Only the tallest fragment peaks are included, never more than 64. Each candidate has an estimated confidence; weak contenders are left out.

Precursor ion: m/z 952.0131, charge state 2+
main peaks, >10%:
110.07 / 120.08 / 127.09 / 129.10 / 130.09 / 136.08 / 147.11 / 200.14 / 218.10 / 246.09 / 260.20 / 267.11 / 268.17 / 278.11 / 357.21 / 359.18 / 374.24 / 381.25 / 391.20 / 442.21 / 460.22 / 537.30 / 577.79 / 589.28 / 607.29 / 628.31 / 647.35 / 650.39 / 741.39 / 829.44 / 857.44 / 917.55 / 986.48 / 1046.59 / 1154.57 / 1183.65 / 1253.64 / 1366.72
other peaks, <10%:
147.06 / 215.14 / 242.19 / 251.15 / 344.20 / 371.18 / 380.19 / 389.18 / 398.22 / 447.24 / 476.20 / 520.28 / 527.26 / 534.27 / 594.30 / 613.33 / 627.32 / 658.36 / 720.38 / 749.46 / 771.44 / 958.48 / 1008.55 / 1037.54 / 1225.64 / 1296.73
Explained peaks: y1 +K (147.11); y2 +L (260.20); y3 +N (374.24); y4 +Y (537.30); y5 +L (650.39); y6 +V (749.46); y8 +PA (917.55); y9 +E (1046.59); y10 +H (1183.65); y11 +L (1296.73); b2 +(carb)-AM (246.09); b3 +L (359.18); b4 +T (460.22); b5 +F (607.29); b6 +L (720.38); b7 +H (857.44); b8 +E (986.48); b10 +PA (1154.57); b10++ (577.79); b11 +V (1253.64); b11++ (627.32); b12 +L (1366.72); y1-H2O (129.10); y1-NH3 (130.09); y2-H2O (242.19); y3-NH3 (357.21); y4-NH3 (520.28); b4-H2O (442.21); b5-H2O (589.28); a2 (218.10); a7 (829.44); a8 (958.48); a11 (1225.64); LT internal (215.14); LH internal (251.15); HE internal (267.11); PAV internal (268.17); YN internal (278.11); LHE internal (380.19); PAVL internal (381.25); LYN internal (391.20); FLH internal (398.22); FLHE internal (527.26); PAVLYN internal (658.36); imm H (110.07); imm F (120.08); imm Y (136.08)
Proposed peptides:
  (carb)-AMLTFLHEPAVLYNLK [0.99]
Modified residues: carbamylation on the N-terminus
Error: +2.3 ppm
Matched intensity: 83%
Bonds covered: 13 of 15
Protein match: Myosin-7 (MYH7, P12883)
Protein's organism: Homo sapiens

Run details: Taxonomy: Homo sapiens. Conditions of this sample: clinical group: histologically normal; time: adult; material: heart; extract: SDS-PAGE gel protein fractionation; method: gel fractionation, LTQ Orbitrap Velos; fraction: 07. The technique used to fragment the peptides was HCD.